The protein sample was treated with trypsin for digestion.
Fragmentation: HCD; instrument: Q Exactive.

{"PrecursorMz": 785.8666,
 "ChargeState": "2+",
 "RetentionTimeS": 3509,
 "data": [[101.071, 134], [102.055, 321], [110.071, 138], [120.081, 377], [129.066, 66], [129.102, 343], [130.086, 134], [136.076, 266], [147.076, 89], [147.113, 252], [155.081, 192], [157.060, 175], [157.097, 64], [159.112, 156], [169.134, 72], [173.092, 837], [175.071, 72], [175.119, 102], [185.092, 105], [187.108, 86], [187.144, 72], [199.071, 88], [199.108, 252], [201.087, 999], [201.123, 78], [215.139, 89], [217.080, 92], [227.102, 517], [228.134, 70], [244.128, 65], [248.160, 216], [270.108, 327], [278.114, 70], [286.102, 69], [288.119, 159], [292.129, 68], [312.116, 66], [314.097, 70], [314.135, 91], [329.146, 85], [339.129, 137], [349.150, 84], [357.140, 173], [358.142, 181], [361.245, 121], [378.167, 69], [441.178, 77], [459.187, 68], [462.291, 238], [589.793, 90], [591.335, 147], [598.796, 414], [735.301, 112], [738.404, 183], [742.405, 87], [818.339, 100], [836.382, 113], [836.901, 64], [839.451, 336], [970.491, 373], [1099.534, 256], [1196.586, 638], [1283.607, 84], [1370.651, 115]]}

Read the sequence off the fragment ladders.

With m/z 785.8666 and charge 2+, the precursor has a neutral mass of 1569.719 Da.

Reading the y ions from the C-terminus, with water plus a proton (19.018) as the start:
y1 147.113: +128.095 = K
y2 248.160: +101.047 = T
y3 361.245: +113.085 = L/I
y4 462.291: +101.046 = T
y5 591.335: +129.044 = E
y6 738.404: +147.069 = F
y7 839.451: +101.047 = T
y8 970.491: +131.040 = M
y9 1099.534: +129.043 = E
y10 1196.586: +97.052 = P
y11 1283.607: +87.021 = S
y12 1370.651: +87.044 = S
Step from the final y ion to the whole peptide (MH+): 200.07 = possibly A + E, or C + P

The b ladder begins at 1.007 (a proton) and is read from the N-terminus:
b2 201.087: +200.080 = possibly A + E, or C + P
b3 288.119: +87.032 = S

These steps get as far as <gap 200.080>SSPEMTFETLTK, leaving the gaps open. Leu and Ile weigh the same, so both are written L.

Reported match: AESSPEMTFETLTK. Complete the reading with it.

200.080: AE, 200.080 by calculation
Calculated mass 1569.723 Da; observed 1569.719 Da.

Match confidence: 0.99
Fragment matches: 102.06 is imm E, 120.08 is imm F, 129.10 is y1-H2O, 130.09 is y1-NH3, 147.08 is int(SS-CO), 147.11 is y1, 157.06 is int(SS-H2O), 157.10 is int(SP-CO), 173.09 is a2, 175.07 is int(SS), 185.09 is int(SP), 187.14 is int(TL-CO), 199.07 is int(ES-H2O), 199.11 is int(PE-CO), 201.09 is b2, 215.14 is int(TL), 217.08 is int(ES), 227.10 is int(PE), 248.16 is y2, 270.11 is b3-H2O, 288.12 is b3, 314.14 is int(SPE), 357.14 is b4-H2O, 358.14 is int(PEM), 361.25 is y3, 378.17 is int(TFE), 459.19 is int(PEMT), 462.29 is y4, 589.79 is y10-H2O++, 591.34 is y5, 598.80 is y10++, 735.30 is int(PEMTFE), 738.40 is y6, 839.45 is y7, 970.49 is y8, 1099.53 is y9, 1196.59 is y10, 1283.61 is y11, 1370.65 is y12